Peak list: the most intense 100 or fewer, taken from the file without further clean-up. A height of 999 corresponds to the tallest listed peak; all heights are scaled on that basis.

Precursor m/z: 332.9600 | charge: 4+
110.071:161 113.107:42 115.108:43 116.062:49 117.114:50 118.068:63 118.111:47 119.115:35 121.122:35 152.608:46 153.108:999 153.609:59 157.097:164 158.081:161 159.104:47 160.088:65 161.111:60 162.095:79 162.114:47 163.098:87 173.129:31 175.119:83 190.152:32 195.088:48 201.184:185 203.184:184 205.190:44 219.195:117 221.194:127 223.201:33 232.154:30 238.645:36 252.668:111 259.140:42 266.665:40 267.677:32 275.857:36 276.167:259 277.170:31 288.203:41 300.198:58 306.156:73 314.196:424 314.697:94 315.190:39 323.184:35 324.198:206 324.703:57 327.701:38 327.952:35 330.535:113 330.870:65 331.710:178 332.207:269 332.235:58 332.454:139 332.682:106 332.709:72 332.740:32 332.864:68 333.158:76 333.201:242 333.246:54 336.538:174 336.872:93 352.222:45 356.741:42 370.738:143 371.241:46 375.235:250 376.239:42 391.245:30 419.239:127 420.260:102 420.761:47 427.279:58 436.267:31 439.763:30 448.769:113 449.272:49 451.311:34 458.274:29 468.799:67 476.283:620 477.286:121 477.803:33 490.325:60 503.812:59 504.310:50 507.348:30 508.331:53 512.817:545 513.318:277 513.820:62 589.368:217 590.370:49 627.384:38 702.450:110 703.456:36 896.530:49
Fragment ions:
y4 476.283
b3(2+) 314.196
y2 276.167
y3 375.235
y5 589.368
imm H 110.071
b4(2+) 370.738
y4+i 477.286
y8(2+) 448.769
y6 702.450
y7(2+) 420.260
b3(2+)+i 314.697
y1 175.119
b6-18(2+) 468.799
b2 490.325
b5(2+) 427.279
reporter 117.114
y5+i 590.370
y8(2+)+i 449.272
y8 896.530
reporter 118.111
y7(2+)+i 420.761
b4(2+)+i 371.241
reporter 115.108
y3+i 376.239
y2-17 259.140
reporter 113.107
b3 627.384
y4(2+) 238.645
y6+i 703.456
reporter 119.115
reporter 121.122
b6(2+) 477.803
y2+i 277.170
y8-18(2+) 439.763
y4-18 458.274
Plausible peptides:
- K[iTRAQ8plex]GHLLTVTR (0.85)
- [iTRAQ8plex]-KGHLLTVTR (0.10)
Too few site-determining ions to place the modification firmly.
Mods: an iTRAQ 8-plex tag on K1
Calculated monoisotopic mass: 1327.8243 Da
Error: -10.0 ppm
Bonds covered: 8 of 8
Source protein: Rubisco expression protein (cbbX, A0A6B9XT36)
Location: 94-102
Measured neutral mass: 1327.811 Da
Residues whose order the peaks leave open: none

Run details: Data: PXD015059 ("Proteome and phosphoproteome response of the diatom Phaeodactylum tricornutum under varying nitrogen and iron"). The sample derives from Phaeodactylum tricornutum. Recorded for this sample: material: cells. Peptides were produced with trypsin as the protease. Mass spectrometer: LTQ Orbitrap Velos.